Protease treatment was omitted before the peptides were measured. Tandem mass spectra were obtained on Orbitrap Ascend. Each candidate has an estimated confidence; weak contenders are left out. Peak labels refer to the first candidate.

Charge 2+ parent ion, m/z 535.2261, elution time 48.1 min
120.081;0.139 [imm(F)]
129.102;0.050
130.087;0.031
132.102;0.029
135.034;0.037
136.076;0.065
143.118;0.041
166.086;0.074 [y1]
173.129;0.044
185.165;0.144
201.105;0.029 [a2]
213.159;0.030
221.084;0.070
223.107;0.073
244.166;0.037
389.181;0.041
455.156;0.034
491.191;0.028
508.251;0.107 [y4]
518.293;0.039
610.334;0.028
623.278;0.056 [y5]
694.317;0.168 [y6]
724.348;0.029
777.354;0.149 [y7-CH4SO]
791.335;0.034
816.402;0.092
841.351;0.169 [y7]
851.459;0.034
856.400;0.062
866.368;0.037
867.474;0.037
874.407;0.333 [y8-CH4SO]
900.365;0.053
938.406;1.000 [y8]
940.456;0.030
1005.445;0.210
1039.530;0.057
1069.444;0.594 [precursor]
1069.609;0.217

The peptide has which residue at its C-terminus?
Phenylalanine [F].

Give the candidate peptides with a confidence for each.
1. MPM[Oxidation]ADGREF - 99%

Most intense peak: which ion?
The ion observed at m/z 938.406 is y8. It represents the last 8 residues (PMADGREF), charge 1+.